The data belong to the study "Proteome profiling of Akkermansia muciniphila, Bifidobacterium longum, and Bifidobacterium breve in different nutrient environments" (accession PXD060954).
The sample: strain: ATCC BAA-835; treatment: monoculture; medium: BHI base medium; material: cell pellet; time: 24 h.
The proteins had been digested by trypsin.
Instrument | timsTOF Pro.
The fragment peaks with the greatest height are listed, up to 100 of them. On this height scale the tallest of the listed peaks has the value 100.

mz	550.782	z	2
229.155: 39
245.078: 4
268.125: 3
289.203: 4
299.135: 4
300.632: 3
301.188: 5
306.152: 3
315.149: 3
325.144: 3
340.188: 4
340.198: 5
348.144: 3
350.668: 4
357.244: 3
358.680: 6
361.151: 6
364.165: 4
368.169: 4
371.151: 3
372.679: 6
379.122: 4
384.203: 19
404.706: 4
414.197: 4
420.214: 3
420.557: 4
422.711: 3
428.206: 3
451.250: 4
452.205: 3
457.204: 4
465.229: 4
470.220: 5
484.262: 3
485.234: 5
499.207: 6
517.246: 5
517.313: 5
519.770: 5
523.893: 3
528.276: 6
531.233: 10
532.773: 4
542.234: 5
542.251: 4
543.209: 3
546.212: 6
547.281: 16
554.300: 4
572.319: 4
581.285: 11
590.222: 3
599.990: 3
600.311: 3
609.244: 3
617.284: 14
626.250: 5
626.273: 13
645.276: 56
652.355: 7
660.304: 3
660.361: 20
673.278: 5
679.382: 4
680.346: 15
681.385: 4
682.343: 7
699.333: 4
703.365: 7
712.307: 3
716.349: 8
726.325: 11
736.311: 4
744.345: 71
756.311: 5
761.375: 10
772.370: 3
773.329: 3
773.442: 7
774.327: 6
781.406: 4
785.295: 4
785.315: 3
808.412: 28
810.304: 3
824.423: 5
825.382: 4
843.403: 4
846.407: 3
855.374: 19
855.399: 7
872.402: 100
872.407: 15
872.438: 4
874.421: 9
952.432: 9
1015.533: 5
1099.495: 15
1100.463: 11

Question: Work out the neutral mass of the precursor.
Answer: 1099.549 Da, where the mass equals 2 times (m/z − 1.00728).

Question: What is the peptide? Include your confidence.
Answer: {"VFHM[+15.9949]NVQPL": "firm"}

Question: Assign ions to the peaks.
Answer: 229.155 is y2 | 340.188 is y3-NH3 | 361.151 is internal M[+15.9949]NV | 364.165 is b6-NH3++ | 372.679 is b6++ | 384.203 is b3 | 485.234 is b8++ | 531.233 is b4 | 546.212 is internal FHM[+15.9949]N | 581.285 is b5-CH4SO | 617.284 is a5 | 645.276 is b5 | 680.346 is b6-CH4SO | 716.349 is a6 | 726.325 is b6-H2O | 744.345 is b6 | 808.412 is b7-CH4SO | 855.374 is b7-NH3 | 872.407 is b7 | 952.432 is b8-NH3

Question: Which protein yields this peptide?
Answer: Beta-hexosaminidase Amuc_2136 (Amuc_2136, B2UPR7), residues 748 to 756.

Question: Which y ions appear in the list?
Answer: y2.

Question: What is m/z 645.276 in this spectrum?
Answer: The annotation at m/z 645.276 is b5, which stands for the first 5 residues (VFHMN), charge 1+.